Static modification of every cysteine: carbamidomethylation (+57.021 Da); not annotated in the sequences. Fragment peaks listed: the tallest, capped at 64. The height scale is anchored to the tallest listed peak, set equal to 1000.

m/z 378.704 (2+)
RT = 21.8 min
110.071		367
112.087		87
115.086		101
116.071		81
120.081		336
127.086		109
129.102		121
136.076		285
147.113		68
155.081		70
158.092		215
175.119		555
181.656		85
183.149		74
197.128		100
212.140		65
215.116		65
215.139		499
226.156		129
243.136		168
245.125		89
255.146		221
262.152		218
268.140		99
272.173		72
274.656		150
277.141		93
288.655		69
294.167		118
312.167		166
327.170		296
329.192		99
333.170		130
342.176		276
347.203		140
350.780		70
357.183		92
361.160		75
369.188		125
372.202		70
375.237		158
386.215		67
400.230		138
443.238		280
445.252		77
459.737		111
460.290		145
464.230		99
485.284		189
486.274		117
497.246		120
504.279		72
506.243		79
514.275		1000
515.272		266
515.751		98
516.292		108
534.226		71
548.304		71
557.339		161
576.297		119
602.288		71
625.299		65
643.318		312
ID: LEAGGGPR
ID confidence: firm
Mods: none; Molecular formula: C31H53N11O11; Calculated mass: 755.3926 Da; Intensity explained: 39%; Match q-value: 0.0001; Measured neutral mass: 755.393 Da; Order not shown by the fragments: none
Peak annotations:
* 112.087 = Imm-R-17
* 158.092 = y1-17
* 175.119 = y1
* 215.139 = a2
* 243.136 = b2
* 255.146 = y2-17
* 272.173 = y2
* 312.167 = y3-17
* 329.192 = y3
* 369.188 = y4-17
* 386.215 = y4
* 443.238 = y5
* 497.246 = y6-17
* 514.275 = y6
* 643.318 = y7

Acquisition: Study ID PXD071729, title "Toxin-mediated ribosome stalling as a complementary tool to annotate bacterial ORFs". Species: Mycobacterium tuberculosis H37Rv. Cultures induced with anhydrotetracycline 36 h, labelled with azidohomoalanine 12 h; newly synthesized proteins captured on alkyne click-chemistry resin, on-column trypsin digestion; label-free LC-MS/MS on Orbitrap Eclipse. Cleavage enzyme: trypsin. MS/MS acquired on Orbitrap Eclipse.